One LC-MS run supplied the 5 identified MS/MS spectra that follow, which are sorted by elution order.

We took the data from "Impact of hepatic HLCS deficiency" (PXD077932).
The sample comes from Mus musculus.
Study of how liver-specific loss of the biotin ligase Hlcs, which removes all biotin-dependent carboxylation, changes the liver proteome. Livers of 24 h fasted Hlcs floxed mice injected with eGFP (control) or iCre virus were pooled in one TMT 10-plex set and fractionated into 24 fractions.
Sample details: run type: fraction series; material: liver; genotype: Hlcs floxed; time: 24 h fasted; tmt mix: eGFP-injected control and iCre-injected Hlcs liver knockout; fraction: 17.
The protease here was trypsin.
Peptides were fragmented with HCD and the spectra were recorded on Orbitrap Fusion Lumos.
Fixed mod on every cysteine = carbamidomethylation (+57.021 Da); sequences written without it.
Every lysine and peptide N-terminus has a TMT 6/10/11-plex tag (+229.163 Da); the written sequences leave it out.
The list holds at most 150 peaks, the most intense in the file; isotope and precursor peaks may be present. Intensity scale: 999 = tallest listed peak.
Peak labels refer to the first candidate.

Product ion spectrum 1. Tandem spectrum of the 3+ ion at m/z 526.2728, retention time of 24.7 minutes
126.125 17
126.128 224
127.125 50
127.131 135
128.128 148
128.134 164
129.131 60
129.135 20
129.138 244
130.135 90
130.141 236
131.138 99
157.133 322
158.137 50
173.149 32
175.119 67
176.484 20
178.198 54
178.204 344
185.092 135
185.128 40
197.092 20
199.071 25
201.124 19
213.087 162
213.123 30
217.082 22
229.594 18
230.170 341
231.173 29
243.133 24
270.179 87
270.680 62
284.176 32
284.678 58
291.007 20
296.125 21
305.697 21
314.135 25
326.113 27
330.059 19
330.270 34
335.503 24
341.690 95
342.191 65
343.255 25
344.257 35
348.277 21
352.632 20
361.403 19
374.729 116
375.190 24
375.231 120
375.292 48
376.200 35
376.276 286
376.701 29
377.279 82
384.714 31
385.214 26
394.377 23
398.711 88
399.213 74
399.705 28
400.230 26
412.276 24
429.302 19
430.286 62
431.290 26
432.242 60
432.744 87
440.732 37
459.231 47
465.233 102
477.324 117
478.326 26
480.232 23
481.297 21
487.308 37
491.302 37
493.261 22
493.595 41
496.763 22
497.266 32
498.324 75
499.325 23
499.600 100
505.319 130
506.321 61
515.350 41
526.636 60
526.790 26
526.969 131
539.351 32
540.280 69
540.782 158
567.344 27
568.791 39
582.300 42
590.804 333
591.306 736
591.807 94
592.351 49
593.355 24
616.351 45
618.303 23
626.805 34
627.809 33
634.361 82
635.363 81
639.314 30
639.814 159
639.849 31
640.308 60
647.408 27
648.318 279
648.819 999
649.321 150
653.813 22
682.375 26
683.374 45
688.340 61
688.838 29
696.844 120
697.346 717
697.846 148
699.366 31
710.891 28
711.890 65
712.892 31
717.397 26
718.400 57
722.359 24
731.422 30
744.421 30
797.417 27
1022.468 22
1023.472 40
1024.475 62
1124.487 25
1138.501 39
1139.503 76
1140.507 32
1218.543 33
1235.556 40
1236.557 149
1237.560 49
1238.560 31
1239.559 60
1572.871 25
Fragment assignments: y1 +K (376.276); y2 +E (505.319); y3 +E (634.361); b1 +L (343.255); b2 +S (430.286); b3 +H (567.344); b3++ (284.176); b4 +D (682.375); b4++ (341.690); b5++ +N (398.711); y2-H2O (487.308); y3-H2O (616.351); y4-CH4SO (717.397); b2-H2O (412.276); a3 (539.351); whole tag (230.170); reporter (126.125); reporter (126.128); reporter (127.125); reporter (127.131); reporter (128.128); reporter (128.134); reporter (129.131); reporter (129.135); reporter (129.138); reporter (130.135); reporter (130.141); reporter (131.138); whole tag isotope (231.173); b4++ isotope (342.191); y1 isotope (377.279); b5++ isotope (399.213); b2 isotope (431.290); y2 isotope (506.321)
Ranking:
  LSHDNM[Oxidation]EEK, probability 90%
Molecular formula: C60[13C]8H111N15[15N]2O23S | Mass error: -0.2 ppm | Share of listed intensity explained: 26% | Source protein: Serine/threonine-protein phosphatase 1 regulatory subunit 10 (Ppp1r10, Q80W00)

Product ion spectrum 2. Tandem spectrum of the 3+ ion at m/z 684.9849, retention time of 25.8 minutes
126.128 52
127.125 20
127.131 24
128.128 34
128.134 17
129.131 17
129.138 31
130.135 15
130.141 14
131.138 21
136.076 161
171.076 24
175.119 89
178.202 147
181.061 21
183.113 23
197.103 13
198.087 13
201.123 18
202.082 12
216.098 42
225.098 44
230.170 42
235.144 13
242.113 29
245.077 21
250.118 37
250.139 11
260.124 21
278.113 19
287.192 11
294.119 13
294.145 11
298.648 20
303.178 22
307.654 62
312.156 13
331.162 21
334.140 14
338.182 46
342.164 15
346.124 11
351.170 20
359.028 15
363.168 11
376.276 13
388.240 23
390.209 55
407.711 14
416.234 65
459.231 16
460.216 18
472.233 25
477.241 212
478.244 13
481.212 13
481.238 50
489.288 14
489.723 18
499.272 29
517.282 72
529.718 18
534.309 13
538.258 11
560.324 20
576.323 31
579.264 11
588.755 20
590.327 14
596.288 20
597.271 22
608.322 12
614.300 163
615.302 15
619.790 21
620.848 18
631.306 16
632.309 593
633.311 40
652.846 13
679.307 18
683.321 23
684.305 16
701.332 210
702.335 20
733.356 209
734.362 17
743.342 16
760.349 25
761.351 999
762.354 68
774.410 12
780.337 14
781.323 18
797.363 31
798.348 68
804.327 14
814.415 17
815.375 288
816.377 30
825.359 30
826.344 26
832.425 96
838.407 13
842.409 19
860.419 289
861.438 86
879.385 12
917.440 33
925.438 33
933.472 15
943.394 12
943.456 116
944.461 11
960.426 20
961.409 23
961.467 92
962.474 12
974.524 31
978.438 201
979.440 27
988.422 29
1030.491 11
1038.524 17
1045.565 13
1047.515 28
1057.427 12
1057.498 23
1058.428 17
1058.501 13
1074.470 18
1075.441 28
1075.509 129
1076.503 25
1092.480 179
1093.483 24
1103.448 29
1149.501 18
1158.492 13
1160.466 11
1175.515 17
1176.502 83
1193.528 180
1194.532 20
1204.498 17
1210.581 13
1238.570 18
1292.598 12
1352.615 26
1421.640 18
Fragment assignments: y1 +R (175.119); y2 +Q (303.178); y3 +S (390.209); y4 +S (477.241); y5 +H (614.300); y5++ (307.654); y6 +S (701.332); y6++ (351.170); y7 +N (815.375); y8 +Y (978.438); y8++ (489.723); y9 +N (1092.480); y10 +T (1193.528); y10++ (597.271); y11 +V (1292.598); y12 +E (1421.640); b1 +G (287.192); b2 +E (416.234); b3 +T (517.282); b4 +D (632.309); b5 +E (761.351); b6 +V (860.419); b7 +T (961.467); b8 +N (1075.509); b9 +Y (1238.570); b10 +N (1352.615); y4-H2O (459.231); y4-NH3 (460.216); y5-H2O (596.288); y5-H2O++ (298.648); y6-H2O (683.321); y6-H2O++ (342.164); y7-H2O (797.363); y7-NH3 (798.348); y8-H2O (960.426); y8-NH3 (961.409); y8-NH3++ (481.212); y9-H2O (1074.470); y10-H2O (1175.515); y10-NH3 (1176.502); y10-NH3++ (588.755); b3-H2O (499.272); b5-H2O (743.342); b6-H2O (842.409); b7-H2O (943.456); b8-H2O (1057.498); b12-NH3++ (780.337); a2 (388.240); a3 (489.288); a5 (733.356); a6 (832.425); a7 (933.472); a8 (1047.515); a9 (1210.581); parent-NH3+++ (679.307); internal VT-H2O (183.113); internal SH-CO (197.103); internal TN-H2O (198.087); internal VT (201.123); internal NS (202.082); internal TN (216.098); internal SH (225.098); internal DE (245.077); internal NY-CO (250.118); internal NY (278.113); internal ETD (346.124); Y immonium (136.076); whole tag (230.170); reporter (126.128); reporter (127.125); reporter (127.131); reporter (128.128); reporter (128.134); reporter (129.131); reporter (129.138); reporter (130.135); reporter (130.141); reporter (131.138); y4 isotope (478.244); y5 isotope (615.302); b4 isotope (633.311); y6 isotope (702.335); a5 isotope (734.362); b5 isotope (762.354); y7 isotope (816.377); b7-H2O isotope (944.461); b7 isotope (962.474); y8 isotope (979.440); b8-H2O isotope (1058.501); y9 isotope (1093.483); y10 isotope (1194.532)
Ranking:
  GETDEVTNYNSHSSQR, probability 99%
Molecular formula: C80[13C]4H130N25[15N]O34 | Mass error: -0.9 ppm | Share of listed intensity explained: 82% | Source protein: Dixin (Dixdc1, Q80Y83)

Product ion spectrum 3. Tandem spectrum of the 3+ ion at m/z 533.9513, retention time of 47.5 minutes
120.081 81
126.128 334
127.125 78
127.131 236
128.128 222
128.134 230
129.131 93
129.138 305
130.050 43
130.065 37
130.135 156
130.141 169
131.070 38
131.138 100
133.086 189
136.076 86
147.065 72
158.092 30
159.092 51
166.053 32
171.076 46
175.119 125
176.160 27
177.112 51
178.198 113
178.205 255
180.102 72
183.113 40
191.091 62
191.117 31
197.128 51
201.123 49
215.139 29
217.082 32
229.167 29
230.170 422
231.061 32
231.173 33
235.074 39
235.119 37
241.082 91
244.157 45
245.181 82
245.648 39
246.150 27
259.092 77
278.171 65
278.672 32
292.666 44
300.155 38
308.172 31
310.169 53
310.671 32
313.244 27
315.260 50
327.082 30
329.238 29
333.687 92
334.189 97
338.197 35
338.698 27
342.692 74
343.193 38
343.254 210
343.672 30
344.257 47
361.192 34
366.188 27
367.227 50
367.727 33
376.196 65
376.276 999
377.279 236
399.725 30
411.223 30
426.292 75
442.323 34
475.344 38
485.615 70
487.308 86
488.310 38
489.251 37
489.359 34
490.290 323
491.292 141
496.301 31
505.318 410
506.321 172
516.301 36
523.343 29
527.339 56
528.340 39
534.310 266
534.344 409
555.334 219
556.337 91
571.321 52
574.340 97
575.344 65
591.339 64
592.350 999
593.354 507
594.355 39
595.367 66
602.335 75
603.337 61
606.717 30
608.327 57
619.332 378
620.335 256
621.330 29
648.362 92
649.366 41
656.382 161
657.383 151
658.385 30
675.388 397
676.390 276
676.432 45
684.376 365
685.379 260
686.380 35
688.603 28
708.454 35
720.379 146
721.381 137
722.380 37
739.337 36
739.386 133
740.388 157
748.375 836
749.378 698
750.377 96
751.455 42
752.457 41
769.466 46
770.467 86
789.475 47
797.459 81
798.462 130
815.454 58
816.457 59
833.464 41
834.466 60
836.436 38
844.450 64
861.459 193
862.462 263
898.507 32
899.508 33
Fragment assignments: y1 +K (376.276); y2 +E (505.318); y3 +S (592.350); y4 +M[Oxidation] (739.386); b1 +L (343.254); b2 +M[Oxidation] (490.290); b3 +E (619.332); b4 +E (748.375); b5 +I (861.459); y2-H2O (487.308); y2-H2O++ (244.157); y3-H2O (574.340); y4-CH4SO (675.388); y4-H2O++ (361.192); y5-H2O (834.466); b2-CH4SO (426.292); b3-CH4SO (555.334); b4-CH4SO (684.376); b5-CH4SO (797.459); a1 (315.260); a3 (591.339); a4 (720.379); a5 (833.464); internal SE (217.082); internal M[Oxidation]S (235.074); internal EE-H2O (241.082); internal EE (259.092); whole tag (230.170); reporter (126.128); reporter (127.125); reporter (127.131); reporter (128.128); reporter (128.134); reporter (129.131); reporter (129.138); reporter (130.135); reporter (130.141); reporter (131.138); whole tag isotope (231.173); b1 isotope (344.257); y1 isotope (377.279); y2-H2O isotope (488.310); b2 isotope (491.292); y2 isotope (506.321); b3-CH4SO isotope (556.337); y3-H2O isotope (575.344); y3 isotope (593.354); y3 2nd isotope (594.355); b3 isotope (620.335); y4-CH4SO isotope (676.390); b4-CH4SO isotope (685.379); b4-CH4SO 2nd isotope (686.380); a4 isotope (721.381); a4 2nd isotope (722.380); b4 isotope (749.378); b4 2nd isotope (750.377)
Ranking:
  LM[Oxidation]EEIM[Oxidation]SEK, probability 99%
Molecular formula: C62[13C]8H120N12[15N]2O23S2 | Mass error: +1.2 ppm | Share of listed intensity explained: 67% | Source protein: Probable ATP-dependent RNA helicase DDX5 (Ddx5, Q61656)

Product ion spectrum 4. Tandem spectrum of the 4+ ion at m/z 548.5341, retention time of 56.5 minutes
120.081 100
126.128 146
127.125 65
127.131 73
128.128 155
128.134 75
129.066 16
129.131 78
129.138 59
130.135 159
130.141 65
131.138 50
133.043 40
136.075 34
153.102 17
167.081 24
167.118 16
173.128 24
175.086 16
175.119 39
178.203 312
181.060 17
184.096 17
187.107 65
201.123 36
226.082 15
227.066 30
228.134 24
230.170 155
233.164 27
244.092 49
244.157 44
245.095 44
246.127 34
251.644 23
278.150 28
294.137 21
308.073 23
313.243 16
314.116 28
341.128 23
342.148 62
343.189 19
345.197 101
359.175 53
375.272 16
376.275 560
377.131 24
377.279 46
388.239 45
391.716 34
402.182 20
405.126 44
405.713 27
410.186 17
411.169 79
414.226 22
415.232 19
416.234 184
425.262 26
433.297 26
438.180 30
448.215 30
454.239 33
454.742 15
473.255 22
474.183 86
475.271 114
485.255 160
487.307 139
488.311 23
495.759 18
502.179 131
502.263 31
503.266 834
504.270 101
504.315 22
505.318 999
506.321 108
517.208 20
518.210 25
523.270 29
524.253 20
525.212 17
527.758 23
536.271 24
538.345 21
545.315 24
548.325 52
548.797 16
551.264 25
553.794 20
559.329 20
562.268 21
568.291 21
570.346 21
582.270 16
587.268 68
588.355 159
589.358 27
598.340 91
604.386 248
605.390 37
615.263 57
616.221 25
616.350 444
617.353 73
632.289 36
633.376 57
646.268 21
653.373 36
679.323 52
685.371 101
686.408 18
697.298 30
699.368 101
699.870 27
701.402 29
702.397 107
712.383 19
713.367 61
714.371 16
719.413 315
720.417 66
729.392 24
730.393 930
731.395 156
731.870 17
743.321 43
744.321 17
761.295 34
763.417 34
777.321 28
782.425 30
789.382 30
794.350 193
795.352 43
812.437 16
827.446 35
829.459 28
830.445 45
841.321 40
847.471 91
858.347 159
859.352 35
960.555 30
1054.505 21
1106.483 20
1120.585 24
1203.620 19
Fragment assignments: y1 +K (376.275); y2 +E (505.318); y3 +V (604.386); y4 +D (719.413); y5 +Q (847.471); y6 +L (960.555); y7 +C (1120.585); b1 +D (345.197); b2 +A (416.234); b3 +S (503.266); b4 +I (616.350); b5 +N (730.393); b6 +P (827.446); y2-H2O (487.307); y2-H2O++ (244.157); y4-H2O (701.402); y5-H2O (829.459); y5-NH3 (830.445); y8-CH4SO (1203.620); b3-H2O (485.255); b4-H2O (598.340); b5-H2O (712.383); b5-NH3 (713.367); b8-NH3 (1054.505); a2 (388.239); a3 (475.271); a4 (588.355); a5 (702.397); internal SI-CO (173.128); internal SI (201.123); internal IN (228.134); internal QD (244.092); internal PM[Oxidation] (245.095); internal M[Oxidation]C (308.073); internal PPM[Oxidation] (342.148); internal CLQ (402.182); internal PM[Oxidation]C (405.126); internal PPM[Oxidation]C (502.179); internal CLQD (517.208); internal PM[Oxidation]CL (518.210); internal PPM[Oxidation]CL (615.263); internal PM[Oxidation]CLQ (646.268); internal PPM[Oxidation]CLQ (743.321); internal PM[Oxidation]CLQD (761.295); C(cam) immonium (133.043); whole tag (230.170); reporter (126.128); reporter (127.125); reporter (127.131); reporter (128.128); reporter (128.134); reporter (129.131); reporter (129.138); reporter (130.135); reporter (130.141); reporter (131.138); y1 isotope (377.279); y2-H2O isotope (488.311); b3 isotope (504.270); y2 isotope (506.321); a4 isotope (589.358); y3 isotope (605.390); b4 isotope (617.353); b5-NH3 isotope (714.371); y4 isotope (720.417); b5 isotope (731.395); internal PPM[Oxidation]CLQ isotope (744.321)
Ranking:
  DASINPPM[Oxidation]CLQDVEK, probability 99%
Molecular formula: C87[13C]8H157N21[15N]2O31S2 | Mass error: +0.3 ppm | Share of listed intensity explained: 72% | Source protein: Carboxylesterase 3B (Ces3b, Q8VCU1)

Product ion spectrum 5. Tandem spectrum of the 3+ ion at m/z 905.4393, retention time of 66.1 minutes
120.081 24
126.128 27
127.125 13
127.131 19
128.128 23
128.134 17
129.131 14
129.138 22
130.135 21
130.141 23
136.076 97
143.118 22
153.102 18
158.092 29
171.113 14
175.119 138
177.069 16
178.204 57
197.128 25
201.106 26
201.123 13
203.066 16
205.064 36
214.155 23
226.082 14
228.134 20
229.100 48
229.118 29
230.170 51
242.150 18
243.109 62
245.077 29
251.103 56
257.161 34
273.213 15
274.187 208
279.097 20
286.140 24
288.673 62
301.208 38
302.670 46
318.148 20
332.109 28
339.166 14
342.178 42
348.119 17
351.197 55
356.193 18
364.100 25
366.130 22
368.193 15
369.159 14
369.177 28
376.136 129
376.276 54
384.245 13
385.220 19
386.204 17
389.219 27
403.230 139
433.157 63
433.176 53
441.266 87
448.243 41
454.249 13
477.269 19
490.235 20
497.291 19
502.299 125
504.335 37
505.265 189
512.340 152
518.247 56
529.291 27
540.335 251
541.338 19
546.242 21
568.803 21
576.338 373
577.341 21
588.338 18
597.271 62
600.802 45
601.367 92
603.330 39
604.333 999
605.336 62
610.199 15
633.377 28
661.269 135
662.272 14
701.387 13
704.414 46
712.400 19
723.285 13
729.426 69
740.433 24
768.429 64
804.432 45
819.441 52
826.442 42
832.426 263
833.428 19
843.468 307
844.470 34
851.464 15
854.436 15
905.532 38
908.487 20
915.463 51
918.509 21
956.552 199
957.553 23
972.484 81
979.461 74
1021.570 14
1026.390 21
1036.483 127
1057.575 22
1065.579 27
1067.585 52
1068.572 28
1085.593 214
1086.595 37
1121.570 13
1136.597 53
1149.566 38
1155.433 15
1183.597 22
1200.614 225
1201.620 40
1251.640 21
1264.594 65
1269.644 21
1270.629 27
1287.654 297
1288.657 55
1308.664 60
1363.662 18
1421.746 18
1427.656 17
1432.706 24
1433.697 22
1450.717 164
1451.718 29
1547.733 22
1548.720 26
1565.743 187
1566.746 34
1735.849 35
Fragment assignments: y1 +R (175.119); y2 +V (274.187); y3 +E (403.230); y4 +V (502.299); y5 +V (601.367); y6 +Q (729.426); y7 +N (843.468); y8 +I (956.552); y9 +E (1085.593); y10 +D (1200.614); y11 +S (1287.654); y12 +Y (1450.717); y13 +D (1565.743); y15 +GL (1735.849); b1 +A (301.208); b2 +M[Oxidation] (448.243); b3 +G (505.265); b4 +V (604.333); b5 +P (701.387); b6 +M (832.426); b7 +M[Oxidation] (979.461); b8 +G (1036.483); b9 +L (1149.566); b10 +D (1264.594); b11 +Y (1427.656); y1-NH3 (158.092); y2-NH3 (257.161); y3-H2O (385.220); y3-NH3 (386.204); y6-NH3 (712.400); y7-NH3 (826.442); y9-H2O (1067.585); y9-NH3 (1068.572); y10-NH3 (1183.597); y11-H2O (1269.644); y11-NH3 (1270.629); y12-H2O (1432.706); y13-H2O (1547.733); y13-NH3 (1548.720); b2-CH4SO (384.245); b3-CH4SO (441.266); b4-CH4SO (540.335); b6-CH4SO (768.429); b7-CH4SO (915.463); b8-CH4SO (972.484); b11-CH4SO (1363.662); a1 (273.213); a3 (477.269); a4 (576.338); a6 (804.432); a9 (1121.570); internal GL-CO (143.118); internal GL (171.113); internal M[Oxidation]G-CO (177.069); internal VP (197.128); internal PM-CO (201.106); internal LD-CO (201.123); internal SD (203.066); internal M[Oxidation]G (205.064); internal IN (228.134); internal PM (229.100); internal LD (229.118); internal NQ (243.109); internal DE (245.077); internal YS (251.103); internal DY (279.097); internal GLD (286.140); internal M[Oxidation]GL (318.148); internal SDE (332.109); internal NQV (342.178); internal DYS-H2O (348.119); internal INQ (356.193); internal DYS (366.130); internal PMM[Oxidation] (376.136); internal PMM[Oxidation]G (433.157); internal M[Oxidation]GLD (433.176); internal PMM[Oxidation]GL (546.242); internal PMM[Oxidation]GLD (661.269); Y immonium (136.076); whole tag (230.170); reporter (126.128); reporter (127.125); reporter (127.131); reporter (128.128); reporter (128.134); reporter (129.131); reporter (129.138); reporter (130.135); reporter (130.141); b4-CH4SO isotope (541.338); a4 isotope (577.341); b4 isotope (605.336); internal PMM[Oxidation]GLD isotope (662.272); b6 isotope (833.428); y7 isotope (844.470); y8 isotope (957.553); y9 isotope (1086.595); y10 isotope (1201.620); y11 isotope (1288.657); y12 isotope (1451.718); y13 isotope (1566.746)
Ranking:
  AM[Oxidation]GVPMM[Oxidation]GLDYSDEINQVVEVR, probability 95%
Molecular formula: C112[13C]4H189N28[15N]O39S3 | Mass error: -0.1 ppm | Share of listed intensity explained: 83% | Source protein: Pregnancy zone protein (Pzp, Q61838)